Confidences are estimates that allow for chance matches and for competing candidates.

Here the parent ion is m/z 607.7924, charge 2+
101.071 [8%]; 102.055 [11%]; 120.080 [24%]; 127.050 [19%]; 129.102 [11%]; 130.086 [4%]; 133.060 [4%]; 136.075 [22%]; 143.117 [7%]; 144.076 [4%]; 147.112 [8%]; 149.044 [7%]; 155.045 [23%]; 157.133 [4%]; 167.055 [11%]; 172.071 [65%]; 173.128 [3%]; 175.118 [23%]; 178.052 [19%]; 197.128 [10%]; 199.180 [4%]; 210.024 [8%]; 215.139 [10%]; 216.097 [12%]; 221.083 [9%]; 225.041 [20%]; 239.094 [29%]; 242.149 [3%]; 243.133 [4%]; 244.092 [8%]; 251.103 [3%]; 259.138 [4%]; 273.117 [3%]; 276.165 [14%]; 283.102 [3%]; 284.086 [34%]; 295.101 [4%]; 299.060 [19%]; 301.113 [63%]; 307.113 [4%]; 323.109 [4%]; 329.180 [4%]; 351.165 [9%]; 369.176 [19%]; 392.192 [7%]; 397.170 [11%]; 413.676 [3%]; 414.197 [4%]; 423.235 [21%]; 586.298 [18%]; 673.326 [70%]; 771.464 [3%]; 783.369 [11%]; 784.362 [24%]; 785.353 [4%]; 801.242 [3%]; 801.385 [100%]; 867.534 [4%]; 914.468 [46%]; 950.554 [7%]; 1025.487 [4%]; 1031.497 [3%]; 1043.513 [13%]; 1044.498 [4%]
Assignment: GNELQSYFTR
ID confidence: confident, 99%
PTMs: none | Theoretical neutral mass: 1213.5728 Da | Mass error: -2.1 ppm | Share of listed intensity explained: 71% | Bond coverage: 8 of 9 | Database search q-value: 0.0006 | Species: Dictyostelium discoideum | Measured neutral mass: 1213.570 Da | Residues the ladder does not order: G1-N2
What each peak is: 175.118 -> y1 +R | 276.165 -> y2 +T | 423.235 -> y3 +F | 586.298 -> y4 +Y | 673.326 -> y5 +S | 801.385 -> y6 +Q | 914.468 -> y7 +L | 1043.513 -> y8 +E | 172.071 -> b2 +GN | 301.113 -> b3 +E | 414.197 -> b4 +L | 259.138 -> y2-NH3 | 783.369 -> y6-H2O | 784.362 -> y6-NH3 | 392.192 -> y6-H2O++ | 155.045 -> b2-NH3 | 283.102 -> b3-H2O | 284.086 -> b3-NH3 | 397.170 -> b4-NH3 | 144.076 -> a2 | 273.117 -> a3 | 215.139 -> internal-EL-CO | 216.097 -> internal-QS | 242.149 -> internal-LQ | 243.133 -> internal-EL | 244.092 -> internal-NE | 251.103 -> internal-SY | 329.180 -> internal-LQS | 101.071 -> Q immonium | 102.055 -> E immonium | 120.080 -> F immonium | 136.075 -> Y immonium

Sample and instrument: Species in the dataset: Dictyostelium discoideum and Salmonella enterica subsp. enterica serovar Typhimurium str. 14028S. Experimental condition: fraction: gel slice 4. The proteins were cleaved with trypsin. Precursors were fragmented using HCD; instrument: Q Exactive.